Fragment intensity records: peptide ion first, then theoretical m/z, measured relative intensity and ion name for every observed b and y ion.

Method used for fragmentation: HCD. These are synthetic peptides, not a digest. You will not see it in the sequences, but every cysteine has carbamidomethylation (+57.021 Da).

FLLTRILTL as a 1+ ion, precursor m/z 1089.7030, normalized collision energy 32
261.160 [56][b2] 374.244 [37][b3] 475.292 [26][b4] 615.419 [10][y5] 631.393 [100][b5]
716.466 [41][y6] 744.477 [28][b6] 829.551 [28][y7] 857.561 [30][b7] 958.608 [47][b8]

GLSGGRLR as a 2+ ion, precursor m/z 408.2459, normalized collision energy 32
171.113 [79][b2] 175.119 [89][y1] 251.166 [3][y4++] 258.145 [8][b3] 279.677 [18][y5++]
288.203 [16][y2] 323.193 [63][y6++] 379.735 [39][y7++] 501.326 [5][y4] 528.289 [34][b6]
558.347 [29][y5] 641.373 [8][b7] 645.379 [100][y6]

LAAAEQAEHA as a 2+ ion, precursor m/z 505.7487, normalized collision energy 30
185.128 [82][b2] 227.114 [28][y2] 256.166 [32][b3] 327.203 [6][b4] 342.651 [4][y6++]
356.156 [9][y3] 378.170 [8][y7++] 413.688 [11][y8++] 427.194 [15][y4] 449.207 [5][y9++]
555.252 [20][y5] 684.295 [33][y6] 755.332 [40][y7] 826.369 [100][y8] 897.406 [35][y9]

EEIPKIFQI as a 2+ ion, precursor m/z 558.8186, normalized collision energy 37
132.102 [27][y1] 259.092 [100][b2] 260.160 [12][y2] 372.177 [3][b3] 407.229 [5][y3]
648.408 [6][y5] 710.408 [5][b6] 745.461 [50][y6] 857.477 [4][b7] 858.545 [6][y7]

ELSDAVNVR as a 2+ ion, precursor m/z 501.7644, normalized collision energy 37
175.119 [29][y1] 243.134 [9][b2] 274.187 [12][y2] 337.185 [5][y6++] 388.230 [53][y3]
487.299 [53][y4] 558.336 [97][y5] 673.363 [43][y6] 760.395 [100][y7] 873.479 [3][y8]

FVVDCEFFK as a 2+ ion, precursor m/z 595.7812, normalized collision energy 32
147.113 [5][y1] 247.144 [42][b2] 294.181 [10][y2] 346.213 [1][b3] 441.250 [13][y3]
472.713 [1][y7++] 570.292 [4][y4] 730.323 [22][y5] 845.350 [37][y6] 944.418 [100][y7]
1043.487 [9][y8]